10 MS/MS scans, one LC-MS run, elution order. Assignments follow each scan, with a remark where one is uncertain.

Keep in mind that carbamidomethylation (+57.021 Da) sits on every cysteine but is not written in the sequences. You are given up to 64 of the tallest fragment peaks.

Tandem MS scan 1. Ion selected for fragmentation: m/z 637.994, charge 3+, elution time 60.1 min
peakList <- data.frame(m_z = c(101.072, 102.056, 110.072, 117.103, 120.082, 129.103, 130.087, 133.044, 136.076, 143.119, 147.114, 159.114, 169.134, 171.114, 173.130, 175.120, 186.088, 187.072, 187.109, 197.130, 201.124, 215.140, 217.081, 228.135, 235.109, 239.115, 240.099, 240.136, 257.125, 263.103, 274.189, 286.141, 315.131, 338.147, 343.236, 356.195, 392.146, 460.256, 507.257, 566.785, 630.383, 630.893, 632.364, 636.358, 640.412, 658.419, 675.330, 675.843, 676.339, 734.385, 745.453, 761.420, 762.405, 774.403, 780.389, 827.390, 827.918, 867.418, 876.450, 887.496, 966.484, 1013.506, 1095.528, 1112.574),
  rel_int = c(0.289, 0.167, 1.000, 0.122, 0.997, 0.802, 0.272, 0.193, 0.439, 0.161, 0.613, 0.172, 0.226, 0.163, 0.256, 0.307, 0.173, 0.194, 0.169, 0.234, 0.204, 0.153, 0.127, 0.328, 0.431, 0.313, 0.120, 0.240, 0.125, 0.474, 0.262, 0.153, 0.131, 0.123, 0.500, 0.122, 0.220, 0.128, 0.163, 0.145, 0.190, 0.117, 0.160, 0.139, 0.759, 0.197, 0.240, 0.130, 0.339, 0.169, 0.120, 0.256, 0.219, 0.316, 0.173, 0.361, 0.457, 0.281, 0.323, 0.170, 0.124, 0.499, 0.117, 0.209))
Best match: GSIGEVQQVHDSTIGEVR selected as M+1 (strong)
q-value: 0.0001
Source protein: SNARE-binding exocyst subunit (SEC6, Q5A7K3)
Organism: Candida albicans
Measured neutral mass: 1910.960 Da (M+1 peak)
Fragment matches: 101.072 [imm. Q], 102.056 [imm. E], 110.072 [imm. H], 175.120 [y(1)+], 240.136 [b(3)-H2O+], 274.189 [y(2)+], 286.141 [internal GEV], 356.195 [internal VQQ], 460.256 [y(4)+], 507.257 [y(9)++], 675.843 [y(12)-H2O++], 676.339 [y(12)-NH3++], 734.385 [y(13)++], 761.420 [y(7)+], 876.450 [y(8)+], 1013.506 [y(9)+], 1112.574 [y(10)+]

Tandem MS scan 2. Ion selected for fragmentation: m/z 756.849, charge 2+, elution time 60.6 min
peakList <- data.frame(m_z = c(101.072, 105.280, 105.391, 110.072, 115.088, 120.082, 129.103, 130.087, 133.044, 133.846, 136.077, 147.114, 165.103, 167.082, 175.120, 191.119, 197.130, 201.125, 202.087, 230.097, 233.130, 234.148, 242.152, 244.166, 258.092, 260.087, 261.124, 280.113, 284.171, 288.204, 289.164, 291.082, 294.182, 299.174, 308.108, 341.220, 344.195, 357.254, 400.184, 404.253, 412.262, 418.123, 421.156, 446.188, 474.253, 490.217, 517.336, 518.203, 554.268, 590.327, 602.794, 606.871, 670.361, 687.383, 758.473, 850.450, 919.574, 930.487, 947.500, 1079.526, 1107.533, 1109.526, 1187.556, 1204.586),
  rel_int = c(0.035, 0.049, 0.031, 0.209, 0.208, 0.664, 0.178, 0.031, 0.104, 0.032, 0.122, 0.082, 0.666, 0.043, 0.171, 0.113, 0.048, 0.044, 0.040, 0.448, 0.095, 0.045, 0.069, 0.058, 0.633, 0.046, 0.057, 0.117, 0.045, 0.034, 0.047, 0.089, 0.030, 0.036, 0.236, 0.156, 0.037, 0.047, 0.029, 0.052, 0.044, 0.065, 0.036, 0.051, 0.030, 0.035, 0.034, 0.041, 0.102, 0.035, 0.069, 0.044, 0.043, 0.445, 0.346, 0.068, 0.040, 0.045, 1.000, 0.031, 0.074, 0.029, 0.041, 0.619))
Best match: FCPCPYPSSQIR selected as M+1 (very strong)
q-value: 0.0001
Source protein: Long chronological lifespan protein 2 (LCL2, Q59PT4)
Organism: Candida albicans
Measured neutral mass: 1511.683 Da (M+1 peak)
Fragment matches: 101.072 [imm. Q], 120.082 [imm. F], 133.044 [imm. C(cam)], 136.077 [imm. Y], 175.120 [y(1)+], 230.097 [internal CP-CO], 233.130 [internal PY-CO], 242.152 [internal QI], 258.092 [internal CP], 261.124 [internal PY], 280.113 [a(2)+], 288.204 [y(2)+], 308.108 [b(2)+], 344.195 [y(6)++], 400.184 [internal PSSQ], 418.123 [internal CPC], 421.156 [internal CPY], 474.253 [y(8)++], 554.268 [y(9)++], 590.327 [y(5)+], 602.794 [y(10)++], 670.361 [y(6)-NH3+], 687.383 [y(6)+], 850.450 [y(7)+], 947.500 [y(8)+], 1107.533 [y(9)+], 1187.556 [y(10)-NH3+], 1204.586 [y(10)+]

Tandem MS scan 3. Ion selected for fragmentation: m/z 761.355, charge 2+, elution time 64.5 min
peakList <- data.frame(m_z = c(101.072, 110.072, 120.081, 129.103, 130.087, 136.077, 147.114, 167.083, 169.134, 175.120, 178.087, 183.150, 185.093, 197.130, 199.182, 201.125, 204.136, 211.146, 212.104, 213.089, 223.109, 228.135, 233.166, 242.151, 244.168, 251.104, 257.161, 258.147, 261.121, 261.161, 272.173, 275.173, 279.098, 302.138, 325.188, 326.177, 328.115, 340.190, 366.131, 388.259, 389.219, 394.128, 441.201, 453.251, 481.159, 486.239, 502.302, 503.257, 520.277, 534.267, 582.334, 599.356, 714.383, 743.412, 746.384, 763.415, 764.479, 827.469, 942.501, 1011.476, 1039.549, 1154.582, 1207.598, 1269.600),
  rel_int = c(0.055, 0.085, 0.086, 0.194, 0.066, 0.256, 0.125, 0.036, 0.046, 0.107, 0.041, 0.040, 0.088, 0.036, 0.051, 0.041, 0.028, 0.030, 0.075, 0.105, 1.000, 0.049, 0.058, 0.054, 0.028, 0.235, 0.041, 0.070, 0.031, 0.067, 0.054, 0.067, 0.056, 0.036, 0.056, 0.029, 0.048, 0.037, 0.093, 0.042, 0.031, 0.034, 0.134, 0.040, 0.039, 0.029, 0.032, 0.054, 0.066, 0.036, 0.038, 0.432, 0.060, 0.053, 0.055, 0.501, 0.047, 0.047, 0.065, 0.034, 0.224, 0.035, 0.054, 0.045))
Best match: SYDDPDLDPNLQK selected as M+2 (very strong)
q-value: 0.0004
Source protein: GDP-Man:Man(3)GlcNAc(2)-PP-Dol alpha-1,2-mannosyltransferase (ALG11, Q59S72)
Organism: Candida albicans
Measured neutral mass: 1520.695 Da (M+2 peak)
Fragment matches: 101.072 [imm. Q], 129.103 [y(1)-H2O+], 130.087 [y(1)-NH3+], 136.077 [imm. Y], 147.114 [y(1)+], 185.093 [internal DP-CO], 212.104 [internal PN], 213.089 [internal DP], 223.109 [a(2)+], 228.135 [internal NL], 242.151 [internal LQ], 251.104 [b(2)+], 257.161 [y(2)-H2O+], 258.147 [y(2)-NH3+], 275.173 [y(2)+], 279.098 [internal YD], 325.188 [internal PNL], 328.115 [internal DDP], 366.131 [b(3)+], 388.259 [y(3)+], 394.128 [internal YDD], 441.201 [internal DPDL], 453.251 [internal PNLQ], 481.159 [b(4)+], 502.302 [y(4)+], 520.277 [y(9)++], 582.334 [y(5)-NH3+], 599.356 [y(5)+], 714.383 [y(6)+], 827.469 [y(7)+], 942.501 [y(8)+], 1039.549 [y(9)+], 1154.582 [y(10)+], 1269.600 [y(11)+]

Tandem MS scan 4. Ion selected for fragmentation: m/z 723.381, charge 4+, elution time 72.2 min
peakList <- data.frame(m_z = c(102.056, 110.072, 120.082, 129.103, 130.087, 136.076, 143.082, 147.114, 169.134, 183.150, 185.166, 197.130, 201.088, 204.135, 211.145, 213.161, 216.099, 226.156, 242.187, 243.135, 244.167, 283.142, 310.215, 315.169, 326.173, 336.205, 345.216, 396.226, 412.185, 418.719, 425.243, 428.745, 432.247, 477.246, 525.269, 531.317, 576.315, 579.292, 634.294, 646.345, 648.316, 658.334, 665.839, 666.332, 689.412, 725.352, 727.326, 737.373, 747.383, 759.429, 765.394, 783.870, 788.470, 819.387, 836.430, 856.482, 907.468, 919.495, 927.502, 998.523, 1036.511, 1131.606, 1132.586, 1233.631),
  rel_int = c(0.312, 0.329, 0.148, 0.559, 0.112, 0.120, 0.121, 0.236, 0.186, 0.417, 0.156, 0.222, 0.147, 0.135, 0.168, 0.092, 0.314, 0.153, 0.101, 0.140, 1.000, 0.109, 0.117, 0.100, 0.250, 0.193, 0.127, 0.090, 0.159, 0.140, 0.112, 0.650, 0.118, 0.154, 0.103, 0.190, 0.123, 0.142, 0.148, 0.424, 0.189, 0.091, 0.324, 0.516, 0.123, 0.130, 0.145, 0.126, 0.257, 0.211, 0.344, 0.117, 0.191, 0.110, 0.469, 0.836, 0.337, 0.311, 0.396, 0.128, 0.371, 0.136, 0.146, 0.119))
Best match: VVHGGESVAAEPVLKEDTGSAPIDVSTPK selected as M+1 (very strong)
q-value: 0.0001
Source protein: Uncharacterized protein (CAALFM_C600930CA, Q59WV8)
Organism: Candida albicans
Measured neutral mass: 2889.495 Da (M+1 peak)
Fragment matches: 102.056 [imm. E], 110.072 [imm. H], 129.103 [y(1)-H2O+], 130.087 [y(1)-NH3+], 143.082 [internal AA], 147.114 [y(1)+], 169.134 [internal PV-CO], 183.150 [internal PI-CO], 185.166 [internal VL-CO], 197.130 [internal PV], 201.088 [internal AE], 211.145 [internal PI], 213.161 [internal VL], 216.099 [internal GSA], 226.156 [y(2)-H2O+], 242.187 [internal LK], 244.167 [y(2)+], 310.215 [internal PVL], 326.173 [internal EPV], 336.205 [b(3)+], 345.216 [y(3)+], 418.719 [b(9)++], 425.243 [internal PIDV], 428.745 [y(8)++], 432.247 [y(4)+], 531.317 [y(5)+], 579.292 [b(6)+], 646.345 [y(6)+], 648.316 [b(7)-H2O+], 747.383 [b(8)-H2O+], 759.429 [y(7)+], 765.394 [b(8)+], 836.430 [b(9)+], 856.482 [y(8)+], 907.468 [b(10)+], 1036.511 [b(11)+]

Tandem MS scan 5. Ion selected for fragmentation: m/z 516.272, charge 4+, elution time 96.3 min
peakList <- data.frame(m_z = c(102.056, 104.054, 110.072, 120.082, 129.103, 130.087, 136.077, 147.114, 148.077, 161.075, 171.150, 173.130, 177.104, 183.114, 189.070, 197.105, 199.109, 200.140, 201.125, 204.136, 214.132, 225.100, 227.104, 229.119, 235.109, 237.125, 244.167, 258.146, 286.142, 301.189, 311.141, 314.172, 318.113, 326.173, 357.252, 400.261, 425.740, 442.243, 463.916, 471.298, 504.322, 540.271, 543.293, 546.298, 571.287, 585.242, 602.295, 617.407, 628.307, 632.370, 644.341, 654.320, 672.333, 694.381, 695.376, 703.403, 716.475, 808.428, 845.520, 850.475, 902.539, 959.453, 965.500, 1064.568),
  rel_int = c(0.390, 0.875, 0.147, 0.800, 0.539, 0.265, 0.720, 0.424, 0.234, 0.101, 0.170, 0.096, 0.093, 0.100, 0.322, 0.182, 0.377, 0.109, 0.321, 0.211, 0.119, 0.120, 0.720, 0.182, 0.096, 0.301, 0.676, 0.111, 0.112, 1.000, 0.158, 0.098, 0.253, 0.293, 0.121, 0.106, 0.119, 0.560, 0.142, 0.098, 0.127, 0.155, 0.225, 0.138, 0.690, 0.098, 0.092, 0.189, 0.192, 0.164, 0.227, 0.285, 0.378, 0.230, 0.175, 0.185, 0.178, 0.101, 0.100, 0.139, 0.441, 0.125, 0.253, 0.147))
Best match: GRLDETPEVVDFADKLEK selected as M+1 (very strong)
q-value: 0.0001
Source protein: Isocitrate dehydrogenase [NADP] (IDP1, A0A1D8PHH7)
Organism: Candida albicans
Measured neutral mass: 2061.059 Da (M+1 peak)
Fragment matches: 102.056 [imm. E], 120.082 [imm. F], 129.103 [y(1)-H2O+], 130.087 [y(1)-NH3+], 147.114 [y(1)+], 197.105 [b(2)-NH3+], 214.132 [b(2)+], 258.146 [y(2)-H2O+], 314.172 [internal VVD], 326.173 [internal PEV], 425.740 [y(7)++], 442.243 [b(4)+], 463.916 [y(12)+++], 540.271 [b(10)-NH3++], 543.293 [a(5)+], 571.287 [b(5)+], 632.370 [y(5)+], 644.341 [a(6)+], 654.320 [b(6)-H2O+], 672.333 [b(6)+], 695.376 [y(12)++], 703.403 [y(6)+], 850.475 [y(7)+], 965.500 [y(8)+], 1064.568 [y(9)+]

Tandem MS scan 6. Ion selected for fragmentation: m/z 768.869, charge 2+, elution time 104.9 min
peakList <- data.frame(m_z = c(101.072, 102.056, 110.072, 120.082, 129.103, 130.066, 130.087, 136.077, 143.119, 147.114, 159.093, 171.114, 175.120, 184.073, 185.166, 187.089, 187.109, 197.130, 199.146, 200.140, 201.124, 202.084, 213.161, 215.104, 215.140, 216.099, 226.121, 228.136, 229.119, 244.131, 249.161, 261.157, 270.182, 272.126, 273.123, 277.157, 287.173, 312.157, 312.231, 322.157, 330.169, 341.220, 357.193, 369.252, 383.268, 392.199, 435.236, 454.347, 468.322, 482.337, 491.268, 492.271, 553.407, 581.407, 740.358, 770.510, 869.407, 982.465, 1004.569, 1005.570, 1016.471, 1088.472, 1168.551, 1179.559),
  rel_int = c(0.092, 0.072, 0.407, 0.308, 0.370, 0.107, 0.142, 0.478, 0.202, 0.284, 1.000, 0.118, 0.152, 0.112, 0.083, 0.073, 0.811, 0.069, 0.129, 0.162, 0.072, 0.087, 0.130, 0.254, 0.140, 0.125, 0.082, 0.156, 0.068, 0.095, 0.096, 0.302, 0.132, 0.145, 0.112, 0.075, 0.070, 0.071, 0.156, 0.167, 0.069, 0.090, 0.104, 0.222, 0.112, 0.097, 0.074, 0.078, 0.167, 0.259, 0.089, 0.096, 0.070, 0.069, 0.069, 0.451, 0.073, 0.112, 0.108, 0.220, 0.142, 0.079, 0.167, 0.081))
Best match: GIWYFETNTYNK selected as M+1 (very strong)
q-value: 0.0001
Source protein: High-affinity iron permease (FTR1, A0A1D8PFV0)
Organism: Candida albicans
Measured neutral mass: 1535.723 Da (M+1 peak)
Fragment matches: 102.056 [imm. E], 120.082 [imm. F], 129.103 [y(1)-H2O+], 130.087 [y(1)-NH3+], 136.077 [imm. Y], 143.119 [a(2)+], 147.114 [y(1)+], 159.093 [imm. W], 171.114 [b(2)+], 244.131 [y(2)-NH3+], 261.157 [y(2)+], 357.193 [b(3)+], 740.358 [y(6)+], 869.407 [y(7)+], 1016.471 [y(8)+]

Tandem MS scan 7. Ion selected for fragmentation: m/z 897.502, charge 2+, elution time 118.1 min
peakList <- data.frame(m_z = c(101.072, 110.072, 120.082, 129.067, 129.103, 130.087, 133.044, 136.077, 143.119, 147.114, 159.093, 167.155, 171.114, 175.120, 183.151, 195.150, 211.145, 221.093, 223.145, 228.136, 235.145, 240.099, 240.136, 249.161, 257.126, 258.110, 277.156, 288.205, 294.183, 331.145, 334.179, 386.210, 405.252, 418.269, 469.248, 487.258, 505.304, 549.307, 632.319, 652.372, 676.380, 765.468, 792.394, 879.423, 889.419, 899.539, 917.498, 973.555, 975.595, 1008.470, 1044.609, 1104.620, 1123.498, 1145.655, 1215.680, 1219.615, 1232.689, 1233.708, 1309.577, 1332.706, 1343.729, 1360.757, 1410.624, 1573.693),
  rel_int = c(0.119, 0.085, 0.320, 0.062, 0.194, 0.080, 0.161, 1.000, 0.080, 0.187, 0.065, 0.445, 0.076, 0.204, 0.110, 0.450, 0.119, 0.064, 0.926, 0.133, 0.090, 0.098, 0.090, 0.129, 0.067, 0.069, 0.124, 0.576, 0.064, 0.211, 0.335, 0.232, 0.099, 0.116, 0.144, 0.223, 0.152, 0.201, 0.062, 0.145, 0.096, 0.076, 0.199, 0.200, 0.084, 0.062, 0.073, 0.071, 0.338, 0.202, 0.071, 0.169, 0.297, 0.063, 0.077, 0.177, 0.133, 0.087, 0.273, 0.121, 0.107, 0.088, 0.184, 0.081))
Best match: LGYVQQEPLLFSGTIK selected as M+1 (very strong)
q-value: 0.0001
Measured neutral mass: 1792.989 Da (M+1 peak)
Fragment matches: 101.072 [imm. Q], 120.082 [imm. F], 129.103 [y(1)-H2O+], 130.087 [y(1)-NH3+], 136.077 [imm. Y], 143.119 [a(2)+], 147.114 [y(1)+], 171.114 [b(2)+], 334.179 [b(3)+], 418.269 [y(4)+], 505.304 [y(5)+], 652.372 [y(6)+], 975.595 [y(9)+], 1215.680 [y(11)-NH3+], 1232.689 [y(11)+], 1343.729 [y(12)-NH3+], 1360.757 [y(12)+]

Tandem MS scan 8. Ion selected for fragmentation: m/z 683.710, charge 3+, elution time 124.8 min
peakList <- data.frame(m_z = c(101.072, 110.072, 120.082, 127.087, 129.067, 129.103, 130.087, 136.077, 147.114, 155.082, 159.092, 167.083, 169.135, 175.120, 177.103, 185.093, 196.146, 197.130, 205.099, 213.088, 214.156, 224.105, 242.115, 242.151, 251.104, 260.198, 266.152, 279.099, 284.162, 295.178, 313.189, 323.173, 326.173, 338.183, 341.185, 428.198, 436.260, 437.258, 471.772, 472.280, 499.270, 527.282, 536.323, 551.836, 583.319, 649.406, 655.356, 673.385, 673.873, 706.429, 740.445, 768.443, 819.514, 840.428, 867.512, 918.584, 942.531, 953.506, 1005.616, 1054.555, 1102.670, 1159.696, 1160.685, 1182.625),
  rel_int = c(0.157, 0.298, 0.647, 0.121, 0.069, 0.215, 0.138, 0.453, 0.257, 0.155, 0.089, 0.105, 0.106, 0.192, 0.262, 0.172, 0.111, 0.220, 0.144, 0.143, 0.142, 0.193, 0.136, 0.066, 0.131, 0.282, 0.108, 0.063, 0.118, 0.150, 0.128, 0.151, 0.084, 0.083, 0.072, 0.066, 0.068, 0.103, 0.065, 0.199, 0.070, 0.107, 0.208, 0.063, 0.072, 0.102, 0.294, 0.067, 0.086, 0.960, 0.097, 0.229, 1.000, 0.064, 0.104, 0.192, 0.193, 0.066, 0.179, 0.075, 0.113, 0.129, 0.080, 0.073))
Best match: QLAYLIAHEWTHLPDIK selected as M+1 (weak); or IQRQPTRFDQVSFWLK (very weak)
More than one peptide fits the precursor and some of the fragments.
Measured neutral mass: 2048.108 Da (M+1 peak)
Fragment matches (best match): 101.072 [a(1)+], 110.072 [imm. H], 129.103 [y(1)-H2O+], 130.087 [y(1)-NH3+], 136.077 [imm. Y], 147.114 [y(1)+], 159.092 [imm. W], 214.156 [a(2)+], 242.151 [b(2)+], 260.198 [y(2)+], 295.178 [b(3)-H2O+], 313.189 [b(3)+], 326.173 [internal LPD], 472.280 [y(4)+]

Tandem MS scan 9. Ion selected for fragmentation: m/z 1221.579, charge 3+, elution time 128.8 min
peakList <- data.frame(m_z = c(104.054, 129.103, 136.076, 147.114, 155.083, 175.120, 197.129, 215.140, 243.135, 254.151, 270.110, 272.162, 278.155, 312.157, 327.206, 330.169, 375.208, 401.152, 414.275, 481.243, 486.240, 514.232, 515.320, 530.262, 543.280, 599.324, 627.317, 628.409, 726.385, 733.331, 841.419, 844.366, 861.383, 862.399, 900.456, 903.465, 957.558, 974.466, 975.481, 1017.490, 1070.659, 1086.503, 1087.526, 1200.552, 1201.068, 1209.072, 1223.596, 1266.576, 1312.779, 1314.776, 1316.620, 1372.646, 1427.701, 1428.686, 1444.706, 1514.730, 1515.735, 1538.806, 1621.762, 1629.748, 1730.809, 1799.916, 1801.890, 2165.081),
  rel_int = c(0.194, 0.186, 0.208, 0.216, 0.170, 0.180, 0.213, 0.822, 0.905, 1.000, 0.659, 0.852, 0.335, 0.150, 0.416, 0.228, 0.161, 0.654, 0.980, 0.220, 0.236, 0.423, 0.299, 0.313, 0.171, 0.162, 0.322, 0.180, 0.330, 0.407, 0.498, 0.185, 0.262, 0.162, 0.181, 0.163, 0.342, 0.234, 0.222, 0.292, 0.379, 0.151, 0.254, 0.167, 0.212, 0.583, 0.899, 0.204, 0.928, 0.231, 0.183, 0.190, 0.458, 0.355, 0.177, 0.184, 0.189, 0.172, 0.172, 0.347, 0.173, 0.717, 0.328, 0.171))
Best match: ITGMPGDMILVDPSSSSELTN(deam)SPNEIIQHDGYNK selected as M+2 (weak); or ITGMPGDMILVDPSSSSELTNSPNEIIQHDGYNK selected as M+3 (very weak); or ITGMPGDMILVDPSSSSELTNSPN(deam)EIIQHDGYNK selected as M+2 (very weak)
The extra dalton could be deamidation or an isotope peak.
Source protein: Mitochondrial inner membrane protease subunit (IMP1, Q5AHZ1)
Organism: Candida albicans
Measured neutral mass: 3661.715 Da (M+2 peak)
Fragment matches (best match): 104.054 [imm. M], 129.103 [y(1)-H2O+], 136.076 [imm. Y], 147.114 [y(1)+], 197.129 [b(2)-H2O+], 215.140 [b(2)+], 254.151 [b(3)-H2O+], 270.110 [internal PGD], 272.162 [b(3)+], 312.157 [internal VDP], 330.169 [internal SEL], 401.152 [internal MPGD], 481.243 [y(4)+], 514.232 [internal PGDMI], 627.317 [internal PGDMIL], 733.331 [y(6)+], 844.366 [y(7)-NH3+], 861.383 [y(7)+], 974.466 [y(8)+], 1200.552 [y(22)-H2O++], 1316.620 [y(24)++], 1427.701 [b(14)+], 1514.730 [b(15)+], 1515.735 [b(15)+ iso1], 1629.748 [y(14)+], 1730.809 [y(15)+]

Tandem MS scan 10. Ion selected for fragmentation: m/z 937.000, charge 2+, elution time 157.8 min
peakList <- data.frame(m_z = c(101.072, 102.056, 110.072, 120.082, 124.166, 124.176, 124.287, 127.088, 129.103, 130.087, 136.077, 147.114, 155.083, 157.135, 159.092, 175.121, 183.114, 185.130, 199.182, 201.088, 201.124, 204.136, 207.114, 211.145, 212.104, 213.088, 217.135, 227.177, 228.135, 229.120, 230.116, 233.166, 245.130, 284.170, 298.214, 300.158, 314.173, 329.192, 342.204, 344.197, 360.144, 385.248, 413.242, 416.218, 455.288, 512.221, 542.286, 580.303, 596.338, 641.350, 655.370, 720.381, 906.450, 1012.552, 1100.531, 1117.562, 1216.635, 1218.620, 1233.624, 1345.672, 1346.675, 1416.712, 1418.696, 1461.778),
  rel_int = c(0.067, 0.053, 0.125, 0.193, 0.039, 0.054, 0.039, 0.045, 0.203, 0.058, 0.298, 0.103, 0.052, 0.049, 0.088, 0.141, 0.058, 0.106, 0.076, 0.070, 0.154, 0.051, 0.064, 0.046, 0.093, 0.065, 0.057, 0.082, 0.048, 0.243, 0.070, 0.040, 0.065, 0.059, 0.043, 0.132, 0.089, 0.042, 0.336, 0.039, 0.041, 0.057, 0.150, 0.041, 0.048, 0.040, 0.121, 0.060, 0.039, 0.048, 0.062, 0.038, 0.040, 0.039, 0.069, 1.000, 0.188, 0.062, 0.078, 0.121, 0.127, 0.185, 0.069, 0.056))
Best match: LDLLAEVPNWNNFAVR selected as M+2 (very strong)
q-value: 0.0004
Source protein: SAM complex subunit (SAM35, A0A1D8PFY3)
Organism: Candida albicans
Measured neutral mass: 1871.985 Da (M+2 peak)
Fragment matches: 102.056 [imm. E], 120.082 [imm. F], 157.135 [internal LA-CO], 159.092 [imm. W], 175.121 [y(1)+], 185.130 [internal LA], 199.182 [internal LL-CO], 201.088 [internal AE], 201.124 [a(2)+], 212.104 [internal PN], 227.177 [internal LL], 229.120 [b(2)+], 298.214 [internal LLA], 300.158 [internal AEV], 314.173 [internal LAE], 342.204 [b(3)+], 413.242 [internal DLLA], 455.288 [b(4)+], 655.370 [b(6)+], 720.381 [y(6)+], 1100.531 [y(9)-NH3+], 1117.562 [y(9)+], 1216.635 [y(10)+], 1345.672 [y(11)+], 1346.675 [y(11)+ iso1], 1416.712 [y(12)+]

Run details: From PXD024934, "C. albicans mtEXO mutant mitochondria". Sample source (organism): Candida albicans. Sample details: material: isolated mitochondria; extract: FASP trypsin digest. Proteolysis: trypsin. MS instrument: LTQ Orbitrap Elite | fragmentation: HCD.